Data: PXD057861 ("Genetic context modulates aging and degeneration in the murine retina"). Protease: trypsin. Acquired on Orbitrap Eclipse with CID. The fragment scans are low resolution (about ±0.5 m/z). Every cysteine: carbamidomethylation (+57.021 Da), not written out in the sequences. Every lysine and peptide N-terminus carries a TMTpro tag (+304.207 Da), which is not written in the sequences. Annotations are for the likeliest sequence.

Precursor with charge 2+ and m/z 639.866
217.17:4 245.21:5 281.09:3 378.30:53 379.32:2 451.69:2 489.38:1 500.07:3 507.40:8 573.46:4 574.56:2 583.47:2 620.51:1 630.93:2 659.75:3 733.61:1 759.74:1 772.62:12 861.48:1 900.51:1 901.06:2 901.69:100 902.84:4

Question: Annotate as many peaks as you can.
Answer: y2 = 281.09 | y3 = 378.30 | y3 iso1 = 379.32 | y4 = 507.40 | b3 = 659.75 | b4 = 772.62 | b5 = 901.69 | b5 iso1 = 902.84

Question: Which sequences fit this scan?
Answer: LQLLEPFD, probability 99%

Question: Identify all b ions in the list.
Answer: b3, b4 and b5.